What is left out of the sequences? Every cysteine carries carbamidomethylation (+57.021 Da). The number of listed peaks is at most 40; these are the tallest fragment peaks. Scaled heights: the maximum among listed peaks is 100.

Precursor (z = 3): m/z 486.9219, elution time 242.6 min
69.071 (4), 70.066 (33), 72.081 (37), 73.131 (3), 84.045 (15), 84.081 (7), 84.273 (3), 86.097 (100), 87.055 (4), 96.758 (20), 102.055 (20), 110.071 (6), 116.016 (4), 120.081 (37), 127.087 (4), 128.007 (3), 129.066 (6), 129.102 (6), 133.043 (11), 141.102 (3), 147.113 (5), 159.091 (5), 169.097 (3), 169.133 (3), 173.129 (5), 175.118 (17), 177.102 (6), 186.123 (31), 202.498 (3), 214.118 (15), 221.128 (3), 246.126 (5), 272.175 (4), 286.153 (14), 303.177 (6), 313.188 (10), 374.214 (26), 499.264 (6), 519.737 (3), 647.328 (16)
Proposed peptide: NVVWIAECIAQR
Confidence: confident, 99%
Mass error: -0.7 ppm; Share of listed intensity explained: 65%; Backbone bonds with an ion: 7 of 11; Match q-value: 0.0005; Observed mass: 1457.744 Da; Order not fixed by the main ion series: N1-V2, I5-E7, C8-I9
Interpreted peaks:
69.071 4 unassigned
70.066 33 unassigned
72.081 37 Imm-V
73.131 3 unassigned
84.045 15 Imm-E-H2O
84.081 7 unassigned
84.273 3 unassigned
86.097 100 Imm-L/I
87.055 4 a1
96.758 20 unassigned
102.055 20 Imm-E
110.071 6 unassigned
116.016 4 unassigned
120.081 37 unassigned
127.087 4 unassigned
128.007 3 unassigned
129.066 6 unassigned
129.102 6 unassigned
133.043 11 Imm-C(cam)
141.102 3 unassigned
147.113 5 unassigned
159.091 5 Imm-W
169.097 3 unassigned
169.133 3 unassigned
173.129 5 unassigned
175.118 17 y1
177.102 6 unassigned
186.123 31 a2
202.498 3 unassigned
214.118 15 b2
221.128 3 unassigned
246.126 5 unassigned
272.175 4 unassigned
286.153 14 y2-NH3
303.177 6 y2
313.188 10 b3
374.214 26 y3
499.264 6 b4
519.737 3 unassigned
647.328 16 y5

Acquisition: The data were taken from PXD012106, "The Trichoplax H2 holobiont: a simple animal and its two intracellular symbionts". The biological material was derived from Trichoplax sp. H2. Experimental condition: material: whole animals. Proteins were cut into peptides with trypsin. Spectra were acquired by HCD fragmentation; the instrument was Q Exactive.